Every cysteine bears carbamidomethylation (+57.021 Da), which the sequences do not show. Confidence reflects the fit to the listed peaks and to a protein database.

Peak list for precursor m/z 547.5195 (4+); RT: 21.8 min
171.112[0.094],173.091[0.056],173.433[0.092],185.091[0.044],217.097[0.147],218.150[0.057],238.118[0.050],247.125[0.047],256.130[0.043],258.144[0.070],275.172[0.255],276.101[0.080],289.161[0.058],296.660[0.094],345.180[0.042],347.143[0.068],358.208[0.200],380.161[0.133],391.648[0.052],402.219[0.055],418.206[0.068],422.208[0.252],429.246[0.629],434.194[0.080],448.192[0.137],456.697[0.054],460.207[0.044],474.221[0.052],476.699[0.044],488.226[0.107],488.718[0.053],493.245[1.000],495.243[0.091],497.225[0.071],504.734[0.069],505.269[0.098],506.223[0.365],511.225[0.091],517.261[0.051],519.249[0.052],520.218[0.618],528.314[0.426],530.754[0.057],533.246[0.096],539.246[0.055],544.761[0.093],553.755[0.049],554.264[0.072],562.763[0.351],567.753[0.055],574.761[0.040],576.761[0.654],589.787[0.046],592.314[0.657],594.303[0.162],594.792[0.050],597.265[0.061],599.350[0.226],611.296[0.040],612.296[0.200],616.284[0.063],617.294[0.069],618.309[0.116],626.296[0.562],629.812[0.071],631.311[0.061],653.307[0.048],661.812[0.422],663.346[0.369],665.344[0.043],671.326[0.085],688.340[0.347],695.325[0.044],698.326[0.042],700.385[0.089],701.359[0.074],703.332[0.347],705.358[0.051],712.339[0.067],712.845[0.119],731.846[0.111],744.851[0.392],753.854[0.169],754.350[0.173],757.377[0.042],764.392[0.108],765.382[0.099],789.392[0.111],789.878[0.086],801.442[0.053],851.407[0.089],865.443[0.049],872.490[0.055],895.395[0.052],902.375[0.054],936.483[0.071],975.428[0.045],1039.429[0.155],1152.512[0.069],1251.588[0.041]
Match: SGLSDHTM(+15.99)GHLVATTAVAM(+15.99)GAK
Est. probability: 0.99
Also possible: none in contention
Elemental formula: C90H151N27O32S2 | Calculated monoisotopic mass: 2186.0460 Da | Error: +1.3 ppm | Matched intensity: 60% | Bonds covered: 16 of 21 | Protein match: Pseudaminic acid synthase (pseI, D5RFF8) | Residues: 366-387 | Taxon: Fusobacterium nucleatum | Neutral mass: 2186.049 Da | Order not fixed by the main ion series: S1-L3, T7-G9, A21-K22
Peak labels:
171.112 → int GL
173.091 → int AT
218.150 → y(2)
247.125 → y(5)^2+
258.144 → b(3)
275.172 → y(3)
276.101 → int AM(+15.99)G
296.660 → y(6)^2+
345.180 → b(4)
347.143 → b(10)^3+
358.208 → y(4)-CH4SO
422.208 → y(4)
429.246 → y(5)-CH4SO
460.207 → b(5)
493.245 → y(5)
520.218 → b(10)^2+
528.314 → y(6)-CH4SO
567.753 → b(11)-H2O^2+
576.761 → b(11)^2+
592.314 → y(6)
597.265 → b(6)
599.350 → y(7)-CH4SO
617.294 → b(12)-H2O^2+
626.296 → b(12)^2+
661.812 → b(13)^2+
663.346 → y(7)
703.332 → b(14)-H2O^2+
712.339 → b(14)^2+
753.854 → b(15)-H2O^2+
754.350 → b(15)-H2O^2+ iso1
764.392 → y(8)
865.443 → y(9)
872.490 → y(10)-CH4SO
902.375 → b(9)
936.483 → y(10)
975.428 → b(10)-CH4SO
1039.429 → b(10)
1152.512 → b(11)
1251.588 → b(12)

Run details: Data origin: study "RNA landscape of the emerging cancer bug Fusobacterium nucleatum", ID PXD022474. Sample: Fusobacterium nucleatum subsp. nucleatum ATCC 23726. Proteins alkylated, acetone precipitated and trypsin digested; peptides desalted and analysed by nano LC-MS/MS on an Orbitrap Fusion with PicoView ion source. Conditions of this sample: strain: ATCC 23726. Protein cleavage by trypsin. Mass spectrometer: Orbitrap Fusion. Fragmentation method: HCD.